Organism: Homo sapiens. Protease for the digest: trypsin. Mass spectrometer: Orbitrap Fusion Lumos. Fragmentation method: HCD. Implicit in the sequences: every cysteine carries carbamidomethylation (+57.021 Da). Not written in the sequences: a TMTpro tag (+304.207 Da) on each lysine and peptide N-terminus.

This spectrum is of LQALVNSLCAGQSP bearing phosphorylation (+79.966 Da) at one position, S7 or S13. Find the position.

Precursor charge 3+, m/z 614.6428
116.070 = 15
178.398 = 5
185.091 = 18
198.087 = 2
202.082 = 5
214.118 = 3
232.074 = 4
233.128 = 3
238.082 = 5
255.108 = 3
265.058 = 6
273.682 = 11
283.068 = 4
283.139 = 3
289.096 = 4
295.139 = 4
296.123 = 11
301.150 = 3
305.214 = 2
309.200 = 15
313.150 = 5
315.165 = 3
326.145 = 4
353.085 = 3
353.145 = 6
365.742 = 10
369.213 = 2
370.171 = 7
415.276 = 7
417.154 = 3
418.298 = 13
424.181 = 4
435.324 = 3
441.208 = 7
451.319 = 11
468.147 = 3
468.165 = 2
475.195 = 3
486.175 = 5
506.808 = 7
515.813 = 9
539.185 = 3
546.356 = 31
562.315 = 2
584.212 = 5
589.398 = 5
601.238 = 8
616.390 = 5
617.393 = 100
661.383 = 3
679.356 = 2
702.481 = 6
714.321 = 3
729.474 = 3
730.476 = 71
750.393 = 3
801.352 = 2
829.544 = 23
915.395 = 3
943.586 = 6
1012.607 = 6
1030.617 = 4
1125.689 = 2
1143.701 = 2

The modification is placed on S13, which gives LQALVNSLCAGQS[Phospho]P. Supporting ion data: y2 at 283.068, y5 at 539.185 and b7 at 1030.617. Fit: S13, not S7.

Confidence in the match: 99%
Peaks accounted for: 617.393 = b3, 730.476 = b4, 546.356 = b2, 829.544 = b5, 185.091 = y2-H3PO4, 116.070 = y1, 418.298 = b1, 601.238 = y6-H3PO4, 370.171 = y4-H3PO4, 441.208 = y5-H3PO4, 265.058 = y2-H2O, 1012.607 = b7-H2O, 702.481 = a4, 943.586 = b6, 589.398 = a3, 202.082 = internal NS, 313.150 = y3-H3PO4, 232.074 = internal CA, 1030.617 = b7, 289.096 = internal CAG, 283.068 = y2, 315.165 = internal NSL, 417.154 = internal CAGQ, 214.118 = internal VN, 714.321 = y7-H3PO4, 915.395 = y9-H3PO4, 539.185 = y5, 468.147 = y4, 475.195 = internal NSLC, 353.085 = internal GQS[Phospho], 283.139 = internal VNS-H2O, 301.150 = internal VNS, 305.214 = intact tag, 1143.701 = b8, 801.352 = y8-H3PO4, 1125.689 = b8-H2O